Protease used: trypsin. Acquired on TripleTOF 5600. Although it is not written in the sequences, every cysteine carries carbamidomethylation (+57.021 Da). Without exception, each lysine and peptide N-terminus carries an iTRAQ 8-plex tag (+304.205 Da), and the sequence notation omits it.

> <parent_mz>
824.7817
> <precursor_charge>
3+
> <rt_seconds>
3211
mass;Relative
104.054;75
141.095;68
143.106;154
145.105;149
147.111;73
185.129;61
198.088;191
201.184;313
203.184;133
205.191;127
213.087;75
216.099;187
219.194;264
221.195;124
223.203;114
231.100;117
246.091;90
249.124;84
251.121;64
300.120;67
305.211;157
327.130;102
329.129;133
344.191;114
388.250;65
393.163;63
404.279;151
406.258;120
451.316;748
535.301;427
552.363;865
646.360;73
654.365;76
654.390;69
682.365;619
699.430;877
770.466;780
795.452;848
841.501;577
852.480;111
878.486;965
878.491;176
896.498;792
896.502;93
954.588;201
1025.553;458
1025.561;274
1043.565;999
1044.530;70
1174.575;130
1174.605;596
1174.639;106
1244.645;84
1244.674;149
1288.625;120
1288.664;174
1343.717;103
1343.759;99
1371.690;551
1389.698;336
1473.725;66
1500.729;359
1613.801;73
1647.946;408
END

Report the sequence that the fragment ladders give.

From precursor m/z 824.7817 and charge 3+, the neutral mass comes to 2471.323 Da.

y ladder from the C-terminus, baseline water + proton = 19.018:
y1 451.316: +432.298 = K(+304.21)
y2 552.363: +101.047 = T
y3 699.430: +147.067 = F
y4 770.466: +71.036 = A
y5 841.501: +71.035 = A
y6 954.588: +113.087 = L/I
Step from the last y ion to MH+: 1517.74 = a gap, left open

b series, reading in from the N-terminus, initial value a proton (1.007):
b1 406.258: +405.251 = T with the terminal +304.21
b2 535.301: +129.043 = E
b3 682.365: +147.064 = F
b4 795.452: +113.087 = L/I
b5 896.502: +101.050 = T
b6 1043.565: +147.063 = F
b7 1174.605: +131.040 = M
b9 1389.698: +215.093 = a gap that could be N + T, or Q + S

Joining the ladders at b 1389.698 and y 954.588: 129.05 = E

That gives TEFLTFM[gap 215.093]ELAAFTK; these steps do not settle the rest. Mass does not tell L from I, so L stands for either.

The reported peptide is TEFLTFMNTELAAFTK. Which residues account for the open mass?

215.093 Da is NT, whose residues add up to 215.091.
The peptide's calculated mass is 2471.323 Da.

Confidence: 99%
Assigned peaks: 451.316 -> y1, 552.363 -> y2, 699.430 -> y3, 770.466 -> y4, 841.501 -> y5, 954.588 -> y6, 406.258 -> b1, 535.301 -> b2, 682.365 -> b3, 795.452 -> b4, 896.502 -> b5, 1043.565 -> b6, 1174.605 -> b7, 1389.698 -> b9, 878.491 -> b5-H2O, 1025.561 -> b6-H2O, 1371.690 -> b9-H2O, 1500.729 -> b10-H2O, 1613.801 -> b11-H2O, 185.129 -> internal LA, 198.088 -> internal NT-H2O, 216.099 -> internal NT, 246.091 -> internal MN, 249.124 -> internal TF, 104.054 -> immonium M, 305.211 -> intact tag